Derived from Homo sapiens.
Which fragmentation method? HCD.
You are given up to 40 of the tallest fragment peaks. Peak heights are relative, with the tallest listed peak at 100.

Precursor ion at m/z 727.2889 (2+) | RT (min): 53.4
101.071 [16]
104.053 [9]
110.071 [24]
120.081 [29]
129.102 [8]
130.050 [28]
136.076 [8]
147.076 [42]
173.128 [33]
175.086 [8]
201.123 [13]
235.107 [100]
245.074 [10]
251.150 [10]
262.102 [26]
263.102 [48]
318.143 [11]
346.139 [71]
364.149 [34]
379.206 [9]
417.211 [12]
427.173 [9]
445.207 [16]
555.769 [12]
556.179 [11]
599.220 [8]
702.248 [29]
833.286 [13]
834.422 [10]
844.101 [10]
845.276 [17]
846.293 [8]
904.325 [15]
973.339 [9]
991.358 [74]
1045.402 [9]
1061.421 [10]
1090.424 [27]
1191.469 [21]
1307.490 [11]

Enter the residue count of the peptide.
Peptide length = 13 residues.

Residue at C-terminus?
Q, that is, glutamine.

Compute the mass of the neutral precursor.
The calculation (m/z − 1.00728) × 2 returns 1452.563 Da.

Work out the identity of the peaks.
y1+ +Q 147.08
y2+ +D 262.10
y6+ 702.25
y7+ +M 833.29
y8+ +A 904.33
y9+ +S 991.36
y10+ +V 1090.42
y11+ +T 1191.47
b2+ +DF 263.10
b3+ +T 364.15
b10+ 1061.42
b12+ +MD 1307.49
y1-NH3+ 130.05
y2-NH3+ 245.07
y9-H2O+ 973.34
b3-H2O+ 346.14
b4-H2O+ 445.21
a2+ 235.11
TV-CO internal 173.13
TV internal 201.12
SAMH internal 427.17
Q immonium 101.07
M immonium 104.05
H immonium 110.07
F immonium 120.08

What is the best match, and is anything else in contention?
DFTVSAMHGDMDQ
Est. probability: 0.99

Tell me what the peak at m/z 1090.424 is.
m/z 1090.424 is labelled y10+, which refers to the last 10 residues (VSAMHGDMDQ), charge 1+.

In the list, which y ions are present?
y1, y2, y6, y7, y8, y9, y10 and y11.